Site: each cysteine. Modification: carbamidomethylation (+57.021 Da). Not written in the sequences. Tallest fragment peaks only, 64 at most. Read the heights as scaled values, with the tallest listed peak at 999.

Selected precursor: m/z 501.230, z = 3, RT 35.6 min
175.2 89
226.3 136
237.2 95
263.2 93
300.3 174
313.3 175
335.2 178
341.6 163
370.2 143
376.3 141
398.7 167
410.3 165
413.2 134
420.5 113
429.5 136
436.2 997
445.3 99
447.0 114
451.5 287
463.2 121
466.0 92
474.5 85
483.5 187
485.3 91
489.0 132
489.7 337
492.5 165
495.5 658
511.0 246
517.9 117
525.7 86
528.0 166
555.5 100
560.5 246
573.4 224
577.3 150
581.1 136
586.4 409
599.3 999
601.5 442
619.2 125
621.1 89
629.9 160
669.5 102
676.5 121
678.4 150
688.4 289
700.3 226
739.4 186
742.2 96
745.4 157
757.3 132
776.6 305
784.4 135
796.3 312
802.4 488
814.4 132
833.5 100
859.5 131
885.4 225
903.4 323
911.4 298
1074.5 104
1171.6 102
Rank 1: KPSPYDGGTYTCR (very high)
Formula: C64H96N18O22S; Monoisotopic mass: 1500.6667 Da; Matched intensity: 53%; Backbone bonds with an ion: 11 of 12; Protein match: Myosin-binding protein C, slow-type isoform X1 (MYBPC1, A0A6J0U5T7); Measured neutral mass: 1500.668 Da; Order not fixed by the main ion series: K1-P2
Ions assigned:
175.2 89 y1
226.3 136 b2
237.2 95 none
263.2 93 none
300.3 174 y4²⁺
313.3 175 b3
335.2 178 y2
341.6 163 none
370.2 143 none
376.3 141 none
398.7 167 none
410.3 165 b4
413.2 134 none
420.5 113 none
429.5 136 none
436.2 997 y3
445.3 99 none
447.0 114 none
451.5 287 none
463.2 121 none
466.0 92 none
474.5 85 none
483.5 187 none
485.3 91 none
489.0 132 none
489.7 337 none
492.5 165 none
495.5 658 precursor-H2O³⁺
511.0 246 none
517.9 117 none
525.7 86 none
528.0 166 none
555.5 100 none
560.5 246 none
573.4 224 b5
577.3 150 none
581.1 136 none
586.4 409 y10-H2O²⁺
599.3 999 y4
601.5 442 none
619.2 125 none
621.1 89 none
629.9 160 none
669.5 102 none
676.5 121 none
678.4 150 none
688.4 289 b6
700.3 226 y5
739.4 186 y6-H2O
742.2 96 none
745.4 157 b7
757.3 132 y6
776.6 305 none
784.4 135 b8-H2O
796.3 312 none
802.4 488 b8
814.4 132 y7
833.5 100 none
859.5 131 none
885.4 225 b9-H2O
903.4 323 b9
911.4 298 y8-H2O
1074.5 104 y9-H2O
1171.6 102 y10-H2O

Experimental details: The origin of the sample is Pogona vitticeps. Proteins were proteolysed with trypsin. The measurements were made on Orbitrap Fusion Lumos. Fragment masses are of low resolution, good to about 0.5 m/z.